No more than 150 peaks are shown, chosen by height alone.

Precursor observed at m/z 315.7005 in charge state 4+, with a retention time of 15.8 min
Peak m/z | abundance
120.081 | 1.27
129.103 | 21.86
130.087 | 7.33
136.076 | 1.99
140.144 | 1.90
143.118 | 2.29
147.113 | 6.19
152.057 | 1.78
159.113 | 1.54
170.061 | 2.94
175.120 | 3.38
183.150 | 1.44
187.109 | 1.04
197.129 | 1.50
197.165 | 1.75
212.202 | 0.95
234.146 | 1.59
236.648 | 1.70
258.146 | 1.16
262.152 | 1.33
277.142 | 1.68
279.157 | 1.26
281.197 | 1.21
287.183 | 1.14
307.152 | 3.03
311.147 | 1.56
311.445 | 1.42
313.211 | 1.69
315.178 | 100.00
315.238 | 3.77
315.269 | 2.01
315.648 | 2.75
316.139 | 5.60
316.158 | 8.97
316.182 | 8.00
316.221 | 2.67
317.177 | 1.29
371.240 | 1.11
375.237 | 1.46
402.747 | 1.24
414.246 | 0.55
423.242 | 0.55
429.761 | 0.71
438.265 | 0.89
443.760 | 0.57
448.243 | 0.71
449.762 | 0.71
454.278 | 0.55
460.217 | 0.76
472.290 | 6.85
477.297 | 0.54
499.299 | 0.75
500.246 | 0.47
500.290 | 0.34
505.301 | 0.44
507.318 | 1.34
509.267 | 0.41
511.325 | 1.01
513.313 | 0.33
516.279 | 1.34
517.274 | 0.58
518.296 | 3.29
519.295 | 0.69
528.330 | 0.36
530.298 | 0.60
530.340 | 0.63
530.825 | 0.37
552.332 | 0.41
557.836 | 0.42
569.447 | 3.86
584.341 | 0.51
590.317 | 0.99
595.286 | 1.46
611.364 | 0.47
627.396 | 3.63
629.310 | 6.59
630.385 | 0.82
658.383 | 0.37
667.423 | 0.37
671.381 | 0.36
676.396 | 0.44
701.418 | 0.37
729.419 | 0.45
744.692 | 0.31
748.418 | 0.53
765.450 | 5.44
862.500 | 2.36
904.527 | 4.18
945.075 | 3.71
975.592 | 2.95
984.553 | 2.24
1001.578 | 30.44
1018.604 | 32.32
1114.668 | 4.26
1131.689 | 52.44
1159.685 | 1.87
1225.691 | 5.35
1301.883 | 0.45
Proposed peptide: KLPRHRPLSR, almost certain
Mods: none; Elemental formula: C55H98N22O12; Theoretical neutral mass: 1258.7735 Da; Intensity explained: 36%; From protein: Histone deacetylase 5 (HDAC5, Q9UQL6); Neutral mass: 1258.773 Da; Order taken from the database: P3-R4, H5-R6
Peak identities: 175.120 (y1), 236.648 (y4^2+), 262.152 (y2), 311.445 (parent-NH3^4+), 375.237 (y3), 454.278 (y4-H2O), 472.290 (y4), 557.836 (y9-NH3^2+), 611.364 (y5-NH3), 748.418 (y6-NH3), 765.450 (y6), 904.527 (y7-NH3), 1001.578 (y8-NH3), 1018.604 (y8), 1114.668 (y9-NH3), 1131.689 (y9)

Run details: The sample under study is from Homo sapiens. Sample conditions: material: lung tumor tissue; clinical group: non-small cell lung carcinoma; extract: MHC class I immunoprecipitation (W6/32), eluted peptides. Protease treatment was omitted before the peptides were measured. Data were collected on orbitrap.